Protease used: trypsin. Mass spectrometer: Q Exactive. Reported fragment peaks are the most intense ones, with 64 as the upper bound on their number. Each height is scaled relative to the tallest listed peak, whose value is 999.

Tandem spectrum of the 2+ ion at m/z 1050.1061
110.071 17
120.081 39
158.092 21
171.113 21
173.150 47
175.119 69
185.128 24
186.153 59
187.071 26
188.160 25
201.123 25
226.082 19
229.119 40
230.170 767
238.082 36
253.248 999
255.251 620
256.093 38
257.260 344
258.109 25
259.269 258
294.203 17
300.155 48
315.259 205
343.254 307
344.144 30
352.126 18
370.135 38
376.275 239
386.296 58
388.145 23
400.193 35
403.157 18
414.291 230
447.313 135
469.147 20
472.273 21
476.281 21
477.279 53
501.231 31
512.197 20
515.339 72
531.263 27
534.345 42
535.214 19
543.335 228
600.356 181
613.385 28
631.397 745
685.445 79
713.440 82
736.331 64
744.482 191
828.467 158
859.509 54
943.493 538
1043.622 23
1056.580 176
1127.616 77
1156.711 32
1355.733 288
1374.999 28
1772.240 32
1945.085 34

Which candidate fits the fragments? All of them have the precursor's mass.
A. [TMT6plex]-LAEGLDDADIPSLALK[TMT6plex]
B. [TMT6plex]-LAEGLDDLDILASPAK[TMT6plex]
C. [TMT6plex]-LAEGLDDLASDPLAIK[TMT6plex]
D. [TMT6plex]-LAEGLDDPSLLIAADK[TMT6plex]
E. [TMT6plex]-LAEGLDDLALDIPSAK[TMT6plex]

Candidate E, [TMT6plex]-LAEGLDDLALDIPSAK[TMT6plex].

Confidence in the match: 0.99
Peak identities:
ion	m/z
int(GL)	171.113
int(LA)	185.128
int(EG)	187.071
int(LD-CO)	201.123
int(LD)	229.119
tag ion	230.170
int(AEG)	258.109
int(EGL)	300.155
a1	315.259
b1	343.254
int(LDD)	344.144
y1	376.275
a2	386.296
b2	414.291
y2	447.313
a3	515.339
y3	534.345
b3	543.335
b4	600.356
y4-H2O	613.385
y4	631.397
a5	685.445
b5	713.440
y5	744.482
b6	828.467
y6	859.509
b7	943.493
y8	1043.622
b8	1056.580
b9	1127.616
y9	1156.711
b11	1355.733